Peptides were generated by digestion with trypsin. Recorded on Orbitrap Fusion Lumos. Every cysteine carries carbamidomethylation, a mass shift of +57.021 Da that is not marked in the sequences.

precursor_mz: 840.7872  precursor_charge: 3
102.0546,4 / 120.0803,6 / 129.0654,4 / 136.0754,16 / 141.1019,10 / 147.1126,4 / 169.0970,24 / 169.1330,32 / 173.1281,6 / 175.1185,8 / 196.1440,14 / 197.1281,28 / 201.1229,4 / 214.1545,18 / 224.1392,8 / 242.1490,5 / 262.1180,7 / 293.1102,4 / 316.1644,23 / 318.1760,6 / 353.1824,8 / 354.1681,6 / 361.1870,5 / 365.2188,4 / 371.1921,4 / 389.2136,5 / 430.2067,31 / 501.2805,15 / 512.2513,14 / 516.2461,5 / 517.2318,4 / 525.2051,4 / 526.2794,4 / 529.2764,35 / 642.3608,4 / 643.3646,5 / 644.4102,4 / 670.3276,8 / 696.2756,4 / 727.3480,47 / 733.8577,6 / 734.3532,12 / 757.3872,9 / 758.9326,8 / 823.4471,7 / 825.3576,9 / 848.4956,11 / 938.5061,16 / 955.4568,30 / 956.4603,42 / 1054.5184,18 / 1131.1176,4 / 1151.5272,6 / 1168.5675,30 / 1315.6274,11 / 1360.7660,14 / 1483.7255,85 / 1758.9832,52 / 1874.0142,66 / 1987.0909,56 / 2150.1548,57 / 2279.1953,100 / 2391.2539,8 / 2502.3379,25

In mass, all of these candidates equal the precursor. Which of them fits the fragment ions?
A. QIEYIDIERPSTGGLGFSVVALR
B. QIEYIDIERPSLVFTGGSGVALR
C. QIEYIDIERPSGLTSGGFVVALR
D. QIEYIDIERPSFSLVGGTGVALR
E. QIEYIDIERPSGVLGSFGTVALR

Candidate A: QIEYIDIERPSTGGLGFSVVALR.

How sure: 0.99
Interpreted peaks: immonium E (102.0546) | immonium F (120.0803) | immonium Y (136.0754) | y1 (175.1185) | a2 (214.1545) | b2-H2O (224.1392) | b2 (242.1490) | int(EY) (293.1102) | b3-H2O (353.1824) | b3-NH3 (354.1681) | b3 (371.1921) | b4-H2O (516.2461) | b4-NH3 (517.2318) | y6 (644.4102) | y15++ (758.9326) | y16++ (823.4471) | y8 (848.4956) | y14 (1360.7660) | y17 (1758.9832) | y18 (1874.0142) | y19 (1987.0909) | y20 (2150.1548) | y21 (2279.1953)